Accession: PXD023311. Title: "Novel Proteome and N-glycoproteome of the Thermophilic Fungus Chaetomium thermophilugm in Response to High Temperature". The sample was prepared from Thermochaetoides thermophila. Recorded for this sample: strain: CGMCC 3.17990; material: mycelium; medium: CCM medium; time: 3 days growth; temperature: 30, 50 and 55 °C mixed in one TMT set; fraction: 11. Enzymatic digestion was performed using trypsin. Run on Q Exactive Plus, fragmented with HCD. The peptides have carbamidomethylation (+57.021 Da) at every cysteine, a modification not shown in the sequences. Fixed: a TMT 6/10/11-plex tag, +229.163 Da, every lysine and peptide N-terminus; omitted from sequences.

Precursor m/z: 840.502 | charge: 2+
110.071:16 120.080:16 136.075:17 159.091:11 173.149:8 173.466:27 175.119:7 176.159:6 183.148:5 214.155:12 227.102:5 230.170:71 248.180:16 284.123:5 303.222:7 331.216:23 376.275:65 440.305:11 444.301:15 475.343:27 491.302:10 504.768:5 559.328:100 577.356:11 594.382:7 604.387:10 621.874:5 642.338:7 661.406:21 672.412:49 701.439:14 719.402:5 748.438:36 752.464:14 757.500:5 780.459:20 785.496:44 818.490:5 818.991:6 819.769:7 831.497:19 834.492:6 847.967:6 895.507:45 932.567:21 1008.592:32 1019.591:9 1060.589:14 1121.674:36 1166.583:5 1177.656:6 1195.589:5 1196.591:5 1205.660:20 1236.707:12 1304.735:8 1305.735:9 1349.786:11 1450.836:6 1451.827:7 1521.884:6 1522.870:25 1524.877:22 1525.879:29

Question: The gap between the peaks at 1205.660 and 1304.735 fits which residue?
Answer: A residue mass of 99.068, that of valine (V), matches the observed gap of 99.075.

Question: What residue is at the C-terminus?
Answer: Lysine (K)

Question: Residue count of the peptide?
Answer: Its length is 11 residues.

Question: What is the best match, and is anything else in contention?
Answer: TLDLLFSGEVK
How sure: high

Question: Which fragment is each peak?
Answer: 120.080 imm(F), 230.170 cleaved tag, 303.222 a1, 331.216 b1, 376.275 y1, 444.301 b2, 475.343 y2, 559.328 b3, 604.387 y3, 661.406 y4, 672.412 b4, 748.438 y5, 757.500 a5, 785.496 b5, 831.497 prec-H2O^2, 895.507 y6, 932.567 b6, 1008.592 y7, 1019.591 b7, 1121.674 y8, 1177.656 a9, 1205.660 b9, 1236.707 y9, 1304.735 b10, 1305.735 b10 M+1, 1349.786 y10